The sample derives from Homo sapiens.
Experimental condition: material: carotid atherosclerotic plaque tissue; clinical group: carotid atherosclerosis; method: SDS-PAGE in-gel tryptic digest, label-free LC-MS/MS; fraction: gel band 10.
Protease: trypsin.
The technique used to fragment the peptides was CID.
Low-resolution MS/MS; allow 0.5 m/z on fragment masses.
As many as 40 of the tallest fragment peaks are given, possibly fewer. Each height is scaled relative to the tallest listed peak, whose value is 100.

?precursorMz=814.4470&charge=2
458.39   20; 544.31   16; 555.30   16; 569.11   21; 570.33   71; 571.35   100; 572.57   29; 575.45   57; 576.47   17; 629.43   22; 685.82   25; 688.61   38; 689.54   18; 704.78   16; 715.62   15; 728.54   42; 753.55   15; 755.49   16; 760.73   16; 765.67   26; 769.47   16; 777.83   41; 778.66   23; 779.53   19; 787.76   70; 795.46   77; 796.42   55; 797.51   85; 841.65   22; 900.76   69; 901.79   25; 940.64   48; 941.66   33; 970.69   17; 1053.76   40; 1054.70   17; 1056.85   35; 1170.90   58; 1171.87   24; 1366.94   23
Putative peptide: [+27.9949]-SDQVNGVLVLSLLDK (confidence 0.80); else something unlisted (confidence 0.20)
Annotation: b4 (458.39); b5-NH3 (555.30); y5 (575.45); y5 iso1 (576.47); b6 (629.43); y6 (688.61); y6 iso1 (689.54); b7 (728.54); y7 (787.76); b8 (841.65); y8 (900.76); y8 iso1 (901.79); b9 (940.64); b9 iso1 (941.66); b10 (1053.76); b10 iso1 (1054.70); y10 (1056.85); y11 (1170.90); y11 iso1 (1171.87); b13 (1366.94)